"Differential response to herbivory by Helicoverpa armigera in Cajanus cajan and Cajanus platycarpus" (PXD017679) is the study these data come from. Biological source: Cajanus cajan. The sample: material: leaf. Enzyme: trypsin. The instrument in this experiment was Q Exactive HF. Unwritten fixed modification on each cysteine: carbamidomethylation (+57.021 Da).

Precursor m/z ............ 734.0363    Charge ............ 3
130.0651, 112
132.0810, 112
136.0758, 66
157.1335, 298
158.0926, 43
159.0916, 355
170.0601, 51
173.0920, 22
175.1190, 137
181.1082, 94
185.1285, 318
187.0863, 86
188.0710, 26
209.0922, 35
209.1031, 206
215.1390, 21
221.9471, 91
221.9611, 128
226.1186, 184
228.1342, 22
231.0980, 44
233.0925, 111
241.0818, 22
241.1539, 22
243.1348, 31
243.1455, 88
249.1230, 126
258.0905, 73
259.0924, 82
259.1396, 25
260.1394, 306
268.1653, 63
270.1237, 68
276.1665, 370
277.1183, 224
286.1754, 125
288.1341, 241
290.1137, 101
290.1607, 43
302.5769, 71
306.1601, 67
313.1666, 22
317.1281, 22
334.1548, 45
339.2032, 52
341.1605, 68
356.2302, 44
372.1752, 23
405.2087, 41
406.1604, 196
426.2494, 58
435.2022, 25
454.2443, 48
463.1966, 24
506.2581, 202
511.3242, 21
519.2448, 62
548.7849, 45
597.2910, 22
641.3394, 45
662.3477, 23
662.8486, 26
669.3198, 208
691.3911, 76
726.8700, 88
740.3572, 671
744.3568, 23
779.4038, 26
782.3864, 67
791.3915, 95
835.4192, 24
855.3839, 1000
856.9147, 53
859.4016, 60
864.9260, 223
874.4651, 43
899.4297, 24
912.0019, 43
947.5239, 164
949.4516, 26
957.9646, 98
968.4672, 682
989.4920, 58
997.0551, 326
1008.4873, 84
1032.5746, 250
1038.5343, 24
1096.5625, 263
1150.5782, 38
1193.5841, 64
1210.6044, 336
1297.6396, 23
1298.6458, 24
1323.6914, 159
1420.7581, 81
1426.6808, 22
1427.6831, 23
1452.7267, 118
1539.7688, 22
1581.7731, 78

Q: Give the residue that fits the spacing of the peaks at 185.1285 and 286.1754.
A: Taking the difference yields 101.0469, in agreement with threonine (T), residue mass 101.0477.

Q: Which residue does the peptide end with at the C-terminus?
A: Arginine, symbol R.

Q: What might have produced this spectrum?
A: LATWFEELNKIDAYTETR
Est. probability: 99%

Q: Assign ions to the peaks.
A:
y7: 855.3839
y8: 968.4672
y6: 740.3572
y2: 276.1665
Imm-W: 159.0916
y10: 1210.6044
b2: 185.1285
internal TW-CO: 260.1394
a2: 157.1335
y9: 1096.5625
internal TW: 288.1341
internal FE: 277.1183
y14^2+: 864.9260
y5: 669.3198
y4: 506.2581
internal FEE: 406.1604
y11: 1323.6914
y1: 175.1190
internal FE-CO: 249.1230
b3: 286.1754
y12: 1452.7267
y15^2+: 957.9646
y13^2+: 791.3915
internal NK: 243.1455
y12^2+: 726.8700
y16^2+: 1008.4873
internal EE: 259.0924
y13: 1581.7731
internal TW-H2O: 270.1237
internal WF-CO: 306.1601
y13-H2O^2+: 782.3864
Imm-Y: 136.0758
y10-NH3: 1193.5841
b3-H2O: 268.1653
internal FEEL: 519.2448
b7-H2O: 859.4016
b4-H2O: 454.2443
internal WF: 334.1548
y9^2+: 548.7849
internal LNK: 356.2302
internal TE: 231.0980
y1-NH3: 158.0926
y3: 405.2087
internal EL: 243.1348
y11^2+ iso1: 662.8486
y15-NH3^2+: 949.4516
internal TWF: 435.2022
y2-NH3: 259.1396
internal WFE: 463.1966
y11^2+: 662.3477
internal EEL: 372.1752
internal EE-H2O: 241.0818
internal AT: 173.0920
internal LN: 228.1342
y10-NH3^2+: 597.2910
internal EL-CO: 215.1390

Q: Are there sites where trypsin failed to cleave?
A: Uncut after K10; total 1.

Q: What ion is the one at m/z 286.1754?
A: The peak at m/z 286.1754 is b3: the first 3 residues (LAT), charge 1+.

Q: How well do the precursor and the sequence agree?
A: The calculated m/z equals 734.0355; accordingly, the error equals +1.0 ppm.